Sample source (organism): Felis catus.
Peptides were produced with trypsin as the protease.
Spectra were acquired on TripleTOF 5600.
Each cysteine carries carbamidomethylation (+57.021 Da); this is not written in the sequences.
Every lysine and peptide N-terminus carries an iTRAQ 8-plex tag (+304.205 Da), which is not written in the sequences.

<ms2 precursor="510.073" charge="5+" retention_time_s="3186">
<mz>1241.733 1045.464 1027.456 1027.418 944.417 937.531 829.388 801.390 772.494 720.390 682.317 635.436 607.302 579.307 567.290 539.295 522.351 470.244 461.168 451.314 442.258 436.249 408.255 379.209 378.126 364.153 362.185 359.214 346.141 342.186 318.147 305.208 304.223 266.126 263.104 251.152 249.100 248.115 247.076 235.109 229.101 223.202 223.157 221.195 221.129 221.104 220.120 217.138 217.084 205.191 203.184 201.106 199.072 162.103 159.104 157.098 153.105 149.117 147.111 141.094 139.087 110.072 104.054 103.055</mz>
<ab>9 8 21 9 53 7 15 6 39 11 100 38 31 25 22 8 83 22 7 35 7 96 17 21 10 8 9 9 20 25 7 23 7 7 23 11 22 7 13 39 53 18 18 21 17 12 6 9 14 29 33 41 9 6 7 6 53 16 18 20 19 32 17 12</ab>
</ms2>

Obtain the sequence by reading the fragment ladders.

The precursor at m/z 510.073 with charge 5+ has a neutral mass of 2545.329 Da.

y ladder from the C-terminus, baseline water + proton = 19.018:
y1 451.314: +432.296 = K(+304.21)
y2 522.351: +71.037 = A
y3 635.436: +113.085 = L/I
y4 772.494: +137.058 = H
y 1241.733: +469.239 = residues left unassigned
From the last y ion to the whole peptide (MH+): 1304.60 = residues left unassigned

Beginning at a proton (1.007), read the b ions from the N-terminus:
b1 436.249: +435.242 = M with the terminal +304.21
b2 567.290: +131.041 = M
b3 682.317: +115.027 = D
b4 829.388: +147.071 = F
b5 944.417: +115.029 = D
b6 1045.464: +101.047 = T

The complement of y 1241.733 lies 260.15 from b 1045.464: a gap that may be F + L/I (this step gives no order)

So far the sequence reads MMDFDT{260.15}{469.239}HLAK, with masses in place of the unread parts. L is written for L/I.

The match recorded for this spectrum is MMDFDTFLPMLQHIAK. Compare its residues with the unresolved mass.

FL weighs 260.152, for the gap of 260.15.
PMLQ weighs 469.236, for the gap of 469.239.
The whole peptide comes to 2545.336 Da, against 2545.329 measured.

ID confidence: 99%
Labelled peaks:
104.054 → immonium M
110.072 → immonium H
201.106 → internal PM-CO
229.101 → internal PM
247.076 → internal MD
378.126 → internal DFD
379.209 → internal LQH
408.255 → a1
436.249 → b1
451.314 → y1
470.244 → internal PMLQ
522.351 → y2
539.295 → a2
567.290 → b2
607.302 → internal PMLQH
635.436 → y3
682.317 → b3
772.494 → y4
801.390 → a4
829.388 → b4
944.417 → b5
1027.456 → b6-H2O
1045.464 → b6
1241.733 → y8